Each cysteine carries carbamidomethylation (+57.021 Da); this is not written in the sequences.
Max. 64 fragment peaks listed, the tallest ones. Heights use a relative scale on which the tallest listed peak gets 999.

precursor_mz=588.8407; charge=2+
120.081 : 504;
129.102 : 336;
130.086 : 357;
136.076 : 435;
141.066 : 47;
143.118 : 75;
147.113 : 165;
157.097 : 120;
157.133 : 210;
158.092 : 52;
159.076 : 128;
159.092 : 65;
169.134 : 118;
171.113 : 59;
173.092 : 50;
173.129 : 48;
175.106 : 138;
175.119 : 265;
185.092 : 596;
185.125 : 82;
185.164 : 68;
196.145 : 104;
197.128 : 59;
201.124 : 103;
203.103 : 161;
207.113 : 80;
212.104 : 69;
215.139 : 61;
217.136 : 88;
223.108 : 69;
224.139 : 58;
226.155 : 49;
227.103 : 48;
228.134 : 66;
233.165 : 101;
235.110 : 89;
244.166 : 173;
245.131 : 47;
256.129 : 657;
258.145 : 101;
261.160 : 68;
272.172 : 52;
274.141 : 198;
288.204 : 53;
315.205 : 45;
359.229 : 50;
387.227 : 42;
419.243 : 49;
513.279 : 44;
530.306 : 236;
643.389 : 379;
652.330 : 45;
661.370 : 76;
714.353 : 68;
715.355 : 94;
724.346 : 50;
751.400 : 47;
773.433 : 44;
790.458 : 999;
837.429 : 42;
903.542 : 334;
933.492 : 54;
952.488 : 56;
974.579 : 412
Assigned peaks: 175.119 (y1), 288.204 (y2), 530.306 (y4), 643.389 (y5), 790.458 (y6), 903.542 (y7), 974.579 (y8), 203.103 (b2), 274.141 (b3), 387.227 (b4), 158.092 (y1-NH3), 513.279 (y4-NH3), 773.433 (y6-NH3), 185.092 (b2-H2O), 256.129 (b3-H2O), 175.106 (a2), 359.229 (a4), 173.092 (int. TA), 228.134 (int. IN), 233.165 (int. IF-CO), 261.160 (int. IF), 120.081 (F immonium)
Interpretation: TTAIFINQIR
Est. probability: 99%
Modifications: none; Formula: C53H89N15O15; Theoretical neutral mass: 1175.6663 Da; Mass error: +0.5 ppm; Cleavages seen: 7 of 9; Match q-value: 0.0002; Observed mass: 1175.667 Da; Residues the ladder does not order: N7-Q8

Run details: Proteolysis: trypsin. Fragment spectra were generated by HCD and measured on Q Exactive HF.